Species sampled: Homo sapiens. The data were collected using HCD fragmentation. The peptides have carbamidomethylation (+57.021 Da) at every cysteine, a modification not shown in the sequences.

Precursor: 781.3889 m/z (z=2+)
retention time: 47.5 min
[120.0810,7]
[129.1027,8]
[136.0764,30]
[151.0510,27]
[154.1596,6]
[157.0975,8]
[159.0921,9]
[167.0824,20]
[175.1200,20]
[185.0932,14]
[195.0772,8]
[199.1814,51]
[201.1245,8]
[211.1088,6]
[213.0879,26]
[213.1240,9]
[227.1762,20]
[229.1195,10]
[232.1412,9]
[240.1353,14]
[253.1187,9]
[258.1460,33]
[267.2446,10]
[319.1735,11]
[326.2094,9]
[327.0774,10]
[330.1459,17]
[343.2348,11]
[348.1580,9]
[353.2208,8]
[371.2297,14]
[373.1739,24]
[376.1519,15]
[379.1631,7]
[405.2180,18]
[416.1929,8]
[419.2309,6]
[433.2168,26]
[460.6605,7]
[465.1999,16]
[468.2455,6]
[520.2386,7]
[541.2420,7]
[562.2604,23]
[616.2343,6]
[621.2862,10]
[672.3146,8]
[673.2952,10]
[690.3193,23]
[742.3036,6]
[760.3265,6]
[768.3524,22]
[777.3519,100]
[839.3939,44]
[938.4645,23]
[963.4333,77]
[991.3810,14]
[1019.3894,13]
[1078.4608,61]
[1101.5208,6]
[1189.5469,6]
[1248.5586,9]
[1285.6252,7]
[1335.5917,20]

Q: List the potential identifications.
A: LLSGLDWSQENSGR
Certainty: 99%

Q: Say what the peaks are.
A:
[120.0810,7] ?
[129.1027,8] ?
[136.0764,30] ?
[151.0510,27] ?
[154.1596,6] ?
[157.0975,8] ?
[159.0921,9] imm W
[167.0824,20] ?
[175.1200,20] y1
[185.0932,14] ?
[195.0772,8] ?
[199.1814,51] a2
[201.1245,8] int LS
[211.1088,6] ?
[213.0879,26] ?
[213.1240,9] ?
[227.1762,20] b2
[229.1195,10] int LD
[232.1412,9] y2
[240.1353,14] int LSG-H2O
[253.1187,9] ?
[258.1460,33] int LSG
[267.2446,10] ?
[319.1735,11] y3
[326.2094,9] ?
[327.0774,10] ?
[330.1459,17] ?
[343.2348,11] a4
[348.1580,9] ?
[353.2208,8] b4-H2O
[371.2297,14] b4
[373.1739,24] int SGLD
[376.1519,15] ?
[379.1631,7] ?
[405.2180,18] ?
[416.1929,8] y4-NH3
[419.2309,6] ?
[433.2168,26] y4
[460.6605,7] ?
[465.1999,16] ?
[468.2455,6] ?
[520.2386,7] ?
[541.2420,7] ?
[562.2604,23] y5
[616.2343,6] ?
[621.2862,10] ?
[672.3146,8] y6-H2O
[673.2952,10] y6-NH3
[690.3193,23] y6
[742.3036,6] ?
[760.3265,6] y7-NH3
[768.3524,22] ?
[777.3519,100] y7
[839.3939,44] ?
[938.4645,23] ?
[963.4333,77] y8
[991.3810,14] ?
[1019.3894,13] ?
[1078.4608,61] y9
[1101.5208,6] ?
[1189.5469,6] ?
[1248.5586,9] y11
[1285.6252,7] ?
[1335.5917,20] y12

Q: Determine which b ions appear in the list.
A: b2 and b4.

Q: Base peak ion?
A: m/z: 777.3519 | Ion: y7 | Description: the last 7 residues (SQENSGR), charge 1+

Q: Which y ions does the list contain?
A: y1, y2, y3, y4, y5, y6, y7, y8, y9, y11 and y12.

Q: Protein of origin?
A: Probable inactive serine protease 37 (PRSS37, A4D1T9), residues 132 to 145.